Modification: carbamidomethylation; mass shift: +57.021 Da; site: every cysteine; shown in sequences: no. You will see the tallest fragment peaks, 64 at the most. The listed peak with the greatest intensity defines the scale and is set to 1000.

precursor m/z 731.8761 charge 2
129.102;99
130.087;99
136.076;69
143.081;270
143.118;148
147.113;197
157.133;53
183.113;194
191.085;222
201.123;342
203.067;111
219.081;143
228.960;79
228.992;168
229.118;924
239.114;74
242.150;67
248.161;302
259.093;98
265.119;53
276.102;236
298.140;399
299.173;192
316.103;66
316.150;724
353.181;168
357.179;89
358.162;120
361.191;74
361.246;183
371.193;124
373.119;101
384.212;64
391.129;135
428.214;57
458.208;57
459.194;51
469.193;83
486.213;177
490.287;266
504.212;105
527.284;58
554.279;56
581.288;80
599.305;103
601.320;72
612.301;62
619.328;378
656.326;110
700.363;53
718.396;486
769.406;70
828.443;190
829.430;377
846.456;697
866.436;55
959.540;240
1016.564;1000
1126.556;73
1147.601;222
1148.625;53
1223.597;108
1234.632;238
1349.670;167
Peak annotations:
* 129.102 = y1-H2O
* 130.087 = y1-NH3
* 147.113 = y1
* 191.085 = int(SM-CO)
* 201.123 = a2
* 203.067 = int(DS)
* 219.081 = int(SM)
* 229.118 = b2
* 242.150 = int(IQ)
* 248.161 = y2
* 259.093 = int(EQ(deam))
* 276.102 = int(SMG)
* 298.140 = b3-H2O
* 299.173 = int(GIQ)
* 316.150 = b3
* 357.179 = int(QVE)
* 358.162 = int(VEQ(deam))
* 361.246 = y3
* 391.129 = int(DSMG)
* 490.287 = y4
* 504.212 = b5
* 601.320 = y5-H2O
* 619.328 = y5
* 718.396 = y6
* 828.443 = y7-H2O
* 829.430 = y7-NH3
* 846.456 = y7
* 959.540 = y8
* 1016.564 = y9
* 1147.601 = y10
* 1234.632 = y11
* 1349.670 = y12
Matches: {"LDSMGIQVEQ(deam)LTK": "99%"}
Modifications: deamidation on Q10
Elemental formula: C62H107N15O23S
Calculated monoisotopic mass: 1461.7385 Da
Matched intensity: 75%
Backbone bonds with an ion: 12 of 12
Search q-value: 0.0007
Observed mass: 1461.738 Da

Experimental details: Sample conditions: organism: Metallosphaera javensis; material: whole cells; treatment: none (host monoculture). The sample was digested using trypsin. Spectra were recorded on Orbitrap Exploris 480 using HCD fragmentation.